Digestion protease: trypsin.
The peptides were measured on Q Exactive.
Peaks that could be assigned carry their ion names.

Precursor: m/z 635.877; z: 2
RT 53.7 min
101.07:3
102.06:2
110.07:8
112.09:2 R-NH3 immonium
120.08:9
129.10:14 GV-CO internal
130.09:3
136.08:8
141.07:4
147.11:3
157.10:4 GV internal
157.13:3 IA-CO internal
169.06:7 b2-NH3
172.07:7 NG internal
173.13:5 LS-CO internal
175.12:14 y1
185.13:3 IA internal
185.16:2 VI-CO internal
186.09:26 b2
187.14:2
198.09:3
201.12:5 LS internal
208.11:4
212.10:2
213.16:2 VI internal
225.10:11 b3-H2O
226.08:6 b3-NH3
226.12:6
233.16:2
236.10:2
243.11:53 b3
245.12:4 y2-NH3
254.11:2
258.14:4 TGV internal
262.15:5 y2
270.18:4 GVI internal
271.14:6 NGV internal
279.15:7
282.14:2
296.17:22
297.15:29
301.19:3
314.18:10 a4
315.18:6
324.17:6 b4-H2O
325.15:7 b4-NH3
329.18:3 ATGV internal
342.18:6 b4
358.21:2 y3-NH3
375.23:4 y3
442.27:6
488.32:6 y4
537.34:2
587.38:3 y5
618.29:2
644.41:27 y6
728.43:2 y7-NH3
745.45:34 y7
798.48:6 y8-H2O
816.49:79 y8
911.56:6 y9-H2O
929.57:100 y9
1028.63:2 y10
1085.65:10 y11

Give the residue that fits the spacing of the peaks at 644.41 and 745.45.
Observed difference: 101.04. Matching residue: threonine (T). Residue mass: 101.05.

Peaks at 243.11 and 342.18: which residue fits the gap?
Between the peaks lies a gap of 99.07, matching valine (V), for which the residue mass is 99.07.

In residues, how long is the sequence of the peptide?
It contains 13 residues.

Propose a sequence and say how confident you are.
ANGVIATGVLLSR
Confidence: high

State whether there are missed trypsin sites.
There are none.

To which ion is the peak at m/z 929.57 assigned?
m/z 929.57: y9, the last 9 residues (IATGVLLSR), charge 1+.

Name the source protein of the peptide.
Sodium/glutamate symporter (HMPREF9195_01353, A0AA87NSY3, Treponema medium), residues 360 to 372.

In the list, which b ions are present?
b2, b3 and b4.